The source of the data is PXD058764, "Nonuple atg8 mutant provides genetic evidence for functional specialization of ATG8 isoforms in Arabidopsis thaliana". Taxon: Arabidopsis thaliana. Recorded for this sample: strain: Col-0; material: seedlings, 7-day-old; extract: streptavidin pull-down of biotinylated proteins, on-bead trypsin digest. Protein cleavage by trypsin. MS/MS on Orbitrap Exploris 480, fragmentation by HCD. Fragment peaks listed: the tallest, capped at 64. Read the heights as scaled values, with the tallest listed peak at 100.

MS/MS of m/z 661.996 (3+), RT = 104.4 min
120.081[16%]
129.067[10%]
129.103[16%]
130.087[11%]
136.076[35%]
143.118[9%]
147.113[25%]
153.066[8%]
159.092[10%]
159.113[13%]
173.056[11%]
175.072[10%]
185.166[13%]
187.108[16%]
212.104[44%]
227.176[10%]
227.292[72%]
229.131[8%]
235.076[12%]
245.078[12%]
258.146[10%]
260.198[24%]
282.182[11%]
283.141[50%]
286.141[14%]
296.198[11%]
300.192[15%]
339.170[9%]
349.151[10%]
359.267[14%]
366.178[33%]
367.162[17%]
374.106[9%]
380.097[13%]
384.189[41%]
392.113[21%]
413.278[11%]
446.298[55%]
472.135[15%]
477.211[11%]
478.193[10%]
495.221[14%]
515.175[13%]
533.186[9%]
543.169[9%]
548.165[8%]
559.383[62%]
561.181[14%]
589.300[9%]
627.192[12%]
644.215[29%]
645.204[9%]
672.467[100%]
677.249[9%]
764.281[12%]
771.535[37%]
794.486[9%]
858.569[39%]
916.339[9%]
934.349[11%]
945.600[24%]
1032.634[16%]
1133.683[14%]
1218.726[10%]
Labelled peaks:
147.113 y1
260.198 y2
359.267 y3
446.298 y4
559.383 y5
672.467 y6
771.535 y7
858.569 y8
945.600 y9
1032.634 y10
1133.683 y11
173.056 b2
286.141 b3
677.249 b6
764.281 b7
129.103 y1-H2O
130.087 y1-NH3
934.349 b9-H2O
258.146 a3
282.182 internal-SVL-H2O
300.192 internal-SVL
392.113 internal-DEM[Oxidation]
413.278 internal-SVLL
Likeliest peptide: DGIDEM[Oxidation]SSTSSSVLLSVLK (confidence 99%)
Elemental formula: C82H142N20O34S
Matched intensity: 45%
Order not shown by the fragments: D1-G2, D4-M6